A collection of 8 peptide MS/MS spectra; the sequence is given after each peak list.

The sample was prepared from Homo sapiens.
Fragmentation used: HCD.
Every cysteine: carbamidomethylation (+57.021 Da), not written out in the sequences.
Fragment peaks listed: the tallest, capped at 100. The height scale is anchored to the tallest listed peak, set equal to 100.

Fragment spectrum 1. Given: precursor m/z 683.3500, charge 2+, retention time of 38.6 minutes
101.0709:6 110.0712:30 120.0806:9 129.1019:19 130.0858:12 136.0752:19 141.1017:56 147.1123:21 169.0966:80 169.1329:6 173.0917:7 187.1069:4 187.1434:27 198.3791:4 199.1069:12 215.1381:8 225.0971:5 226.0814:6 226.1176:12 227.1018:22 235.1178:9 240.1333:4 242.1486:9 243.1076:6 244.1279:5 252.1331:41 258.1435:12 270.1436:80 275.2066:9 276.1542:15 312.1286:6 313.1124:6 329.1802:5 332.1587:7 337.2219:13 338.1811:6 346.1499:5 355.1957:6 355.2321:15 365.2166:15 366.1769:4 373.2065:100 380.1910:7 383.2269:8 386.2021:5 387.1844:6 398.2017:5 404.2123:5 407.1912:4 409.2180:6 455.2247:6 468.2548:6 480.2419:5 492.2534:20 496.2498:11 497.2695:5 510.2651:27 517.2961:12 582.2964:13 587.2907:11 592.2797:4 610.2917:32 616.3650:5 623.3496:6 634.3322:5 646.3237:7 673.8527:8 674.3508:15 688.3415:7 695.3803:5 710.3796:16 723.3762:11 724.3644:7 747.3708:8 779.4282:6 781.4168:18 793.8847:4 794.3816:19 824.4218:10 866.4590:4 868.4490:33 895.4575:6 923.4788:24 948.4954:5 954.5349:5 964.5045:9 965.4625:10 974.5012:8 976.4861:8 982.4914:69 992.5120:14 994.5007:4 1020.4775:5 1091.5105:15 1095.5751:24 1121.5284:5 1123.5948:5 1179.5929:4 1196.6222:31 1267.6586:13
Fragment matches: imm H = 110.0712, y1-H2O = 129.1019, y1-NH3 = 130.0858, a2 = 141.1017, y1 = 147.1123, b2 = 169.0966, int(AT) = 173.0917, int(TI-CO) = 187.1434, int(PE-CO) = 199.1069, int(TI) = 215.1381, int(PE) = 227.1018, int(HP) = 235.1178, a3 = 242.1486, b3-H2O = 252.1331, y2-H2O = 258.1435, b3 = 270.1436, y2 = 276.1542, int(TIN) = 329.1802, int(SLH) = 338.1811, y3-H2O = 355.1957, a4 = 355.2321, b4-H2O = 365.2166, y3 = 373.2065, b4 = 383.2269, int(INSA) = 386.2021, int(ASLH) = 409.2180, b5-NH3 = 480.2419, y4-H2O = 492.2534, b5 = 497.2695, y4 = 510.2651, y5 = 623.3496, y12 2+ = 634.3322, precursor-H2O 2+ = 673.8527, precursor-NH3 2+ = 674.3508, y6 = 710.3796, b8-H2O = 724.3644, y7 = 781.4168, y8 = 868.4490, y9-NH3 = 965.4625, b10-H2O = 974.5012, y9 = 982.4914, b10 = 992.5120, y10 = 1095.5751, y11-NH3 = 1179.5929, y11 = 1196.6222, y12 = 1267.6586
Likeliest peptide: PATINSASLHPEK selected as M+1 (0.90)

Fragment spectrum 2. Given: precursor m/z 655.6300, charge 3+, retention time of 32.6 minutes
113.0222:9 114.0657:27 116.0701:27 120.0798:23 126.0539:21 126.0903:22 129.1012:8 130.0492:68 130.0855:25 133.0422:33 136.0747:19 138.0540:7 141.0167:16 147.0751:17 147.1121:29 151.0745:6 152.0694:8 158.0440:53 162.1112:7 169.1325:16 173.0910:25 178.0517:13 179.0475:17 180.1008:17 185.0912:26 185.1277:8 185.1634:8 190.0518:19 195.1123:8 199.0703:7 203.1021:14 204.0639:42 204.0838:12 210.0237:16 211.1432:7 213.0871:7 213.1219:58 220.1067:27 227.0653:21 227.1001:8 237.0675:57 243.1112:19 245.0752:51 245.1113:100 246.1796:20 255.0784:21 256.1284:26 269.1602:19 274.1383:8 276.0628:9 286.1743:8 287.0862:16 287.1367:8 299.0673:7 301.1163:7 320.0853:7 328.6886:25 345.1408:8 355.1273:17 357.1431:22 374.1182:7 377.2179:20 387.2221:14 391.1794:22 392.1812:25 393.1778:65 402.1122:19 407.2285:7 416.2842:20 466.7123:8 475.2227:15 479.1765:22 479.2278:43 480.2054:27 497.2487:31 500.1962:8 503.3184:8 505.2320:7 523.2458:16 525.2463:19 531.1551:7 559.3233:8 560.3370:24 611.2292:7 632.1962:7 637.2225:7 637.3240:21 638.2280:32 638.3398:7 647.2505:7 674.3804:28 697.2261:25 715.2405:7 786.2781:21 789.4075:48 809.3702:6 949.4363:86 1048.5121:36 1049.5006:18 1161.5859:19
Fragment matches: y1-H2O = 129.1012, a1 = 130.0492, y1-NH3 = 130.0855, imm C(cam) = 133.0422, y1 = 147.1121, b1 = 158.0440, a2 = 245.0752, y2 = 246.1796, int(TTA-H2O) = 256.1284, int(TTA) = 274.1383, int(TAL) = 286.1743, y7-H2O 2+ = 328.6886, a3 = 374.1182, int(TTAL) = 387.2221, b3 = 402.1122, y4 = 416.2842, y9-NH3 2+ = 466.7123, y9 2+ = 475.2227, y5 = 503.3184, b4 = 531.1551, y6 = 560.3370, b5 = 632.1962, y7 = 674.3804, b6-H2O = 715.2405, b7-H2O = 786.2781, y8 = 789.4075, y9 = 949.4363, y10 = 1048.5121, y11 = 1161.5859
Likeliest peptide: [+42.0106]-DDEETTALVCDNGSGLVK (0.98)

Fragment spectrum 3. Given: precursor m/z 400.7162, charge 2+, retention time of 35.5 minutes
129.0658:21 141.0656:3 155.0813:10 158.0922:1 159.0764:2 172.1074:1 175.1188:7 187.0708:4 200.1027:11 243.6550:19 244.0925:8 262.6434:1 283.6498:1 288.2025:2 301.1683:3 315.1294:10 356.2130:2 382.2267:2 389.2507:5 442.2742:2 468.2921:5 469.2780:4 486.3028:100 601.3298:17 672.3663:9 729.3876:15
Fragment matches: b2 = 129.0658, y1-NH3 = 158.0922, int(AD-CO) = 159.0764, a3 = 172.1074, y1 = 175.1188, int(AD) = 187.0708, b3 = 200.1027, y4 2+ = 243.6550, int(GAD) = 244.0925, y2 = 288.2025, y5 2+ = 301.1683, b4 = 315.1294, y3 = 389.2507, y4-H2O = 468.2921, y4-NH3 = 469.2780, y4 = 486.3028, y5 = 601.3298, y6 = 672.3663, y7 = 729.3876
Likeliest peptide: AGADPTLR (0.99)

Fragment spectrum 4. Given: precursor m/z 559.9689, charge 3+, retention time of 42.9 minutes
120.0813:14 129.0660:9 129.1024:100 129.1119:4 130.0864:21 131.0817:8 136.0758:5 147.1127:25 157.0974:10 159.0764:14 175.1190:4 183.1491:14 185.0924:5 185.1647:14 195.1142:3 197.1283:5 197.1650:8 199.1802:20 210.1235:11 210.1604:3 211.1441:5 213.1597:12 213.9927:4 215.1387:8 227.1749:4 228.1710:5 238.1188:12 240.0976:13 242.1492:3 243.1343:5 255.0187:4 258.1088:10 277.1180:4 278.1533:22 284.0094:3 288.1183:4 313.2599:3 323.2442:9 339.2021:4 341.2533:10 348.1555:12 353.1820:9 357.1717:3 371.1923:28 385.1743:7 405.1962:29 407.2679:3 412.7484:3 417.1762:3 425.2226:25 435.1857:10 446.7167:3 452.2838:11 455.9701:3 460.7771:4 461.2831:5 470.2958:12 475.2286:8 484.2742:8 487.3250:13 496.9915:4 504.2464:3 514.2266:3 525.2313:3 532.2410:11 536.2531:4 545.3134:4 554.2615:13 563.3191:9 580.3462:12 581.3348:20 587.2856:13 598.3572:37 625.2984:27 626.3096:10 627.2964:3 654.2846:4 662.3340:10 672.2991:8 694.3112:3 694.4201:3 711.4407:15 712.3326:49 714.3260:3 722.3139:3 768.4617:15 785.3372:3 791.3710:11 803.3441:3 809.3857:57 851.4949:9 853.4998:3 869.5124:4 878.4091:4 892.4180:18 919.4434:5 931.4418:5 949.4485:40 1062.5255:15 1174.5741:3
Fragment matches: imm F = 120.0813, y1-H2O = 129.1024, y1-NH3 = 130.0864, int(GT-CO) = 131.0817, y1 = 147.1127, int(PS-CO) = 157.0974, int(GT) = 159.0764, int(PS) = 185.0924, int(VI-CO) = 185.1647, b2-H2O = 210.1604, b2-NH3 = 211.1441, int(VI) = 213.1597, int(IE-CO) = 215.1387, b2 = 228.1710, int(EQ-H2O) = 240.0976, int(QL) = 242.1492, int(IE) = 243.1343, int(EQ) = 258.1088, int(EF) = 277.1180, y2 = 278.1533, int(SAE) = 288.1183, a3 = 313.2599, b3-H2O = 323.2442, b3 = 341.2533, y6-NH3 2+ = 348.1555, int(IEQ-H2O) = 353.1820, int(IEQ) = 371.1923, int(PSAE) = 385.1743, y7 2+ = 405.1962, y3 = 425.2226, int(SAEF) = 435.1857, y8-H2O 2+ = 446.7167, b4-H2O = 452.2838, b4 = 470.2958, y9-H2O 2+ = 475.2286, int(IEQL) = 484.2742, int(PSAEF) = 532.2410, y4-H2O = 536.2531, y4 = 554.2615, b5-H2O = 580.3462, b5-NH3 = 581.3348, b5 = 598.3572, y5 = 625.2984, b6-NH3 = 694.4201, b6 = 711.4407, y6 = 712.3326, b7 = 768.4617, y7-H2O = 791.3710, y7 = 809.3857, b8-H2O = 851.4949, b8 = 869.5124, y8-H2O = 892.4180, y9-H2O = 949.4485, y10-H2O = 1062.5255
Likeliest peptide: KVIEQLGTPSAEFMK (0.99)

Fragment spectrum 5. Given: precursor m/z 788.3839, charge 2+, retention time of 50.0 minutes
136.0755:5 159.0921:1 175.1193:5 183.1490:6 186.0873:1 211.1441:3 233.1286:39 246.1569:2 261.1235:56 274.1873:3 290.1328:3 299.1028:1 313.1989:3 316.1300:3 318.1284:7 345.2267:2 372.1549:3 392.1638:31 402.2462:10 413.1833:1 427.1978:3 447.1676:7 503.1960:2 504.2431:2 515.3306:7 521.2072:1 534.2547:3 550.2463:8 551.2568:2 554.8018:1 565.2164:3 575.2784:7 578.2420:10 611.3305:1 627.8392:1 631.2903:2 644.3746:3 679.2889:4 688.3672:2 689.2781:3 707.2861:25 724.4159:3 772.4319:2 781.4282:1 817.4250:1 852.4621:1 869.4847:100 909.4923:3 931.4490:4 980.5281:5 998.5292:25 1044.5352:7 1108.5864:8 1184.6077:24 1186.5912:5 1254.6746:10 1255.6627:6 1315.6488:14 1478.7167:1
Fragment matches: imm Y = 136.0755, imm W = 159.0921, y1 = 175.1193, a2 = 233.1286, b2 = 261.1235, y2 = 274.1873, int(MW-CO) = 290.1328, int(WE) = 316.1300, int(MW) = 318.1284, y3 = 345.2267, b3 = 392.1638, y4 = 402.2462, int(WEP) = 413.1833, int(MWE) = 447.1676, y5 = 515.3306, a4 = 550.2463, b4 = 578.2420, y6 = 644.3746, a5 = 679.2889, b5-H2O = 689.2781, b5 = 707.2861, y7 = 772.4319, y8-NH3 = 852.4621, y8 = 869.4847, y9 = 998.5292, y10 = 1184.6077, y11 = 1315.6488, y12 = 1478.7167
Likeliest peptide: PYMWEPQELGAVR (0.99)

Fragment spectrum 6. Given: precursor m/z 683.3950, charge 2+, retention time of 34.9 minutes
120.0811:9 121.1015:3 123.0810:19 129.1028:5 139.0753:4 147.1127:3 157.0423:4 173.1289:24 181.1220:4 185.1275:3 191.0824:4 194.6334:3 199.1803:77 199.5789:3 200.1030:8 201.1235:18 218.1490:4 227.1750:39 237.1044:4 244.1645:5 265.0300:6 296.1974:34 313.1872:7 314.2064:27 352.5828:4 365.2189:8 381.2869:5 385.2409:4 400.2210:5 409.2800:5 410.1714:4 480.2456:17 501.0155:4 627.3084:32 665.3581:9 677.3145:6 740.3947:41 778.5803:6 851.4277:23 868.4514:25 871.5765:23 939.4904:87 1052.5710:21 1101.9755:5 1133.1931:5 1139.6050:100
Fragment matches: imm F = 120.0811, y1-H2O = 129.1028, y1 = 147.1127, int(IA) = 185.1275, a2 = 199.1803, int(AQ) = 200.1030, y2-NH3 = 201.1235, y2 = 218.1490, b2 = 227.1750, b3-H2O = 296.1974, int(IAQ) = 313.1872, b3 = 314.2064, y3 = 365.2189, int(LSIA) = 385.2409, b4-H2O = 409.2800, int(FDF) = 410.1714, y4 = 480.2456, y5 = 627.3084, y6 = 740.3947, y7-NH3 = 851.4277, y7 = 868.4514, y8 = 939.4904, y9 = 1052.5710, y10 = 1139.6050
Likeliest peptide: LLSIAQLFDFAK (0.99)

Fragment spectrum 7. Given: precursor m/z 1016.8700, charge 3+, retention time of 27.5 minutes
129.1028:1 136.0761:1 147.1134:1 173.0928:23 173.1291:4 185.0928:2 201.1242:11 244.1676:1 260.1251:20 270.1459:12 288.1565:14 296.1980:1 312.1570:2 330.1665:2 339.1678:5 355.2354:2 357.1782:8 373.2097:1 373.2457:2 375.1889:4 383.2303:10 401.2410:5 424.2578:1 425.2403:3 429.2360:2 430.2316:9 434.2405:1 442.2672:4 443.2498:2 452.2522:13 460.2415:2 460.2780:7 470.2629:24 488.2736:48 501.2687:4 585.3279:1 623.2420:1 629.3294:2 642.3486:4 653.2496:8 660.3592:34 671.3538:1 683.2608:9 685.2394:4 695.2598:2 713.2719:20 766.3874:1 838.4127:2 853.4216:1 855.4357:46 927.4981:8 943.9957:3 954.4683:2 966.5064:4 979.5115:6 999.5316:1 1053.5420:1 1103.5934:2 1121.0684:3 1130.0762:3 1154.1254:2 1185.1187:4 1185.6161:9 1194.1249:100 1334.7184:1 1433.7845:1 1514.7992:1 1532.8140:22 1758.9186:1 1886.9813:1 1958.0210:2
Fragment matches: y1-H2O = 129.1028, imm Y = 136.0761, y1 = 147.1134, int(VTS-H2O) = 270.1459, int(VTS) = 288.1565, int(PSVV) = 383.2303, y4 = 430.2316, y5 = 501.2687, y6 = 629.3294, y7 = 766.3874, y8 = 853.4216, y9 = 954.4683, y18 2+ = 966.5064, y10 = 1053.5420, y22-H2O 2+ = 1185.1187, y22-NH3 2+ = 1185.6161, y22 2+ = 1194.1249, y15-H2O = 1514.7992, y15 = 1532.8140
Likeliest peptide: [+42.0106]-LKYSKNILDRQDPPSVVVTSHQAPGEK (0.90)

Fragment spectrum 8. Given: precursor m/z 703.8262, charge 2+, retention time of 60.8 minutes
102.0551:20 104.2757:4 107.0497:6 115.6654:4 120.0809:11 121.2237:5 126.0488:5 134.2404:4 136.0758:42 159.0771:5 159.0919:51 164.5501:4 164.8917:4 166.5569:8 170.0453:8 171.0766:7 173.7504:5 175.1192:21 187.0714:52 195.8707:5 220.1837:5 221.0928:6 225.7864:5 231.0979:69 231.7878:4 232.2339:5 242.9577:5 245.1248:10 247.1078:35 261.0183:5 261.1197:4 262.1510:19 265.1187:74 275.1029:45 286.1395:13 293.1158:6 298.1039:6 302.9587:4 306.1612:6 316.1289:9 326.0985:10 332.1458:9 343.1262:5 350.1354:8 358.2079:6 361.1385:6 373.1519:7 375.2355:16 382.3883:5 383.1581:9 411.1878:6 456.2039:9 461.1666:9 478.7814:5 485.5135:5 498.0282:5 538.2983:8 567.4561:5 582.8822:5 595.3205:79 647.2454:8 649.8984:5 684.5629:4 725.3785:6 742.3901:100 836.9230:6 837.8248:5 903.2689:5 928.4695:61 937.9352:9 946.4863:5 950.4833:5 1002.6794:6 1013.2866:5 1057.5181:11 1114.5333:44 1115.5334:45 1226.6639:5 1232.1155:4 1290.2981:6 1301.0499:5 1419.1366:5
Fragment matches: a1 = 102.0551, imm F = 120.0809, imm Y = 136.0758, int(GE-CO) = 159.0771, imm W = 159.0919, y1 = 175.1192, int(GE) = 187.0714, int(YG) = 221.0928, y2-NH3 = 245.1248, y2 = 262.1510, a2 = 265.1187, b2-H2O = 275.1029, b2 = 293.1158, int(EW) = 316.1289, b3 = 350.1354, y3-NH3 = 358.2079, int(GEW) = 373.1519, y3 = 375.2355, b4-H2O = 461.1666, y4 = 538.2983, y5 = 595.3205, b5-H2O = 647.2454, y6 = 742.3901, y7 = 928.4695, y8 = 1057.5181, y9 = 1114.5333, y9 isotope = 1115.5334
Likeliest peptide: EYGEWFGYLSR (0.99)